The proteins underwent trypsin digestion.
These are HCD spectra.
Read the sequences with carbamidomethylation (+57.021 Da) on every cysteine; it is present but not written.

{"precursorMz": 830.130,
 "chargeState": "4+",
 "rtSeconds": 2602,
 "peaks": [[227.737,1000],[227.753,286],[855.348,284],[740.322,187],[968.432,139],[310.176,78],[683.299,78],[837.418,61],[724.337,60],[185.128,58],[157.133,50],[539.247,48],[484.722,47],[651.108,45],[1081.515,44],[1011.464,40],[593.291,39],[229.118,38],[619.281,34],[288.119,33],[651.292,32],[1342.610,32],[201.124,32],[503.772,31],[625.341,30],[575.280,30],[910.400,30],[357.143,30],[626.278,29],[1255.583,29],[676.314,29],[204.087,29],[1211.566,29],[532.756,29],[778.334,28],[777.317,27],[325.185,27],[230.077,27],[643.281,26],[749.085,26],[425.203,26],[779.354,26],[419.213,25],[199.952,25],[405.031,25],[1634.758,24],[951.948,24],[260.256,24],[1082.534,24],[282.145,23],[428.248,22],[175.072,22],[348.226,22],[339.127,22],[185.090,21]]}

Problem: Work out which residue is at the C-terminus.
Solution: Lysine, written K.

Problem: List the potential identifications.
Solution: LAYSSAMLSSAESSLDFSQSSSLLN[Deamidated]GGSGGDYK, probability 99%

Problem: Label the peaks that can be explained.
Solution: a2 = 157.133 | internal SS = 175.072 | b2 = 185.128 | internal LS = 201.124 | internal LD = 229.118 | internal N[Deamidated]GG = 230.077 | internal SAE = 288.119 | y2 = 310.176 | y3 = 425.203 | y10 2+ = 484.722 | y5 = 539.247 | b6-H2O = 575.280 | b6 = 593.291 | y13-H2O 2+ = 619.281 | y6 = 626.278 | y7 = 683.299 | b7 = 724.337 | y8 = 740.322 | y16 2+ = 779.354 | b8 = 837.418 | y9 = 855.348 | y18 2+ = 910.400 | y10 = 968.432 | y11 = 1081.515 | b12 = 1211.566 | y13 = 1255.583 | y14 = 1342.610

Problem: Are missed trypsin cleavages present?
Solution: Missed cleavages: none.

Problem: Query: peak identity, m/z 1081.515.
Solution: At m/z 1081.515 the ion is y11, which denotes the last 11 residues (LLNGGSGGDYK), charge 1+.